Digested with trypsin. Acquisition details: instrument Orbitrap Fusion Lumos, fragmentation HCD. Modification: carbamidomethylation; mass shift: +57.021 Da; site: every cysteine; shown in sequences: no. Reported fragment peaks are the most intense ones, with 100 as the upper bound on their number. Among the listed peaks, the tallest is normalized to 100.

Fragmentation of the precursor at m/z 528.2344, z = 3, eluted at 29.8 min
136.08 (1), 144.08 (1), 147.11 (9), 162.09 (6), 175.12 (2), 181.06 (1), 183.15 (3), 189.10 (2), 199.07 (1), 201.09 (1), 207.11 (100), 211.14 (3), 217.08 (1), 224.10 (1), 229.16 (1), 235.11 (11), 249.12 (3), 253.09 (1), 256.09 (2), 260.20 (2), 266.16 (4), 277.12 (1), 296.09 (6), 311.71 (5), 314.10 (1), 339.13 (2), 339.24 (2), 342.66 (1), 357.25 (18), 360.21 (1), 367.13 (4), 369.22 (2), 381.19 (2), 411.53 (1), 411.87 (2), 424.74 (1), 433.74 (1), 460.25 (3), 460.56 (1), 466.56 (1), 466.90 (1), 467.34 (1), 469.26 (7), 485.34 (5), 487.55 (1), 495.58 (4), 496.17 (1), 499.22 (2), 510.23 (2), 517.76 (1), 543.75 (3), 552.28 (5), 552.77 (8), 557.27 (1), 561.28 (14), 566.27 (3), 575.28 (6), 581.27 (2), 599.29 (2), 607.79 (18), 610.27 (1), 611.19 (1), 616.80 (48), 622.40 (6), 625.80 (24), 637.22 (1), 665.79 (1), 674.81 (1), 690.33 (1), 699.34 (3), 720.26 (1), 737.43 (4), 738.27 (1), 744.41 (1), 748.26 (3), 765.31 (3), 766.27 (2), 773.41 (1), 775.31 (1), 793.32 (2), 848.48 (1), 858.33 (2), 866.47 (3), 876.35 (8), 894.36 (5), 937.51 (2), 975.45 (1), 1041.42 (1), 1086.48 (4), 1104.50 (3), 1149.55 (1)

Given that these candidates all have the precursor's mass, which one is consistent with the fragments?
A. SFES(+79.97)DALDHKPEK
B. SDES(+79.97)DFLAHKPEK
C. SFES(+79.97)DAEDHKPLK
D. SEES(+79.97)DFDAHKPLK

Choice C (SFES(+79.97)DAEDHKPLK).

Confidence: 99%
Peak labels:
ion	m/z
y1+	147.11
int(PL-CO)	183.15
int(AE)	201.09
a2+	207.11
int(PL)	211.14
b2+	235.11
int(FE-CO)	249.12
int(DH)	253.09
y2+	260.20
int(HK)	266.16
int(FE)	277.12
y5++	311.71
y3-H2O+	339.24
y3+	357.25
y6-H2O++	360.21
y6++	369.22
int(DHK)	381.19
y7-H2O++	424.74
y7++	433.74
y8-H2O++	460.25
y4-H2O+	467.34
y8++	469.26
y4+	485.34
y12+++	499.22
int(EDHK)	510.23
y9-H2O++	517.76
y10-H3PO4++	561.28
y10++	610.27
y5+	622.40
y11-H3PO4++	625.80
y11-H2O++	665.79
y12-H3PO4++	699.34
y6+	737.43
y7+	866.47
y8+	937.51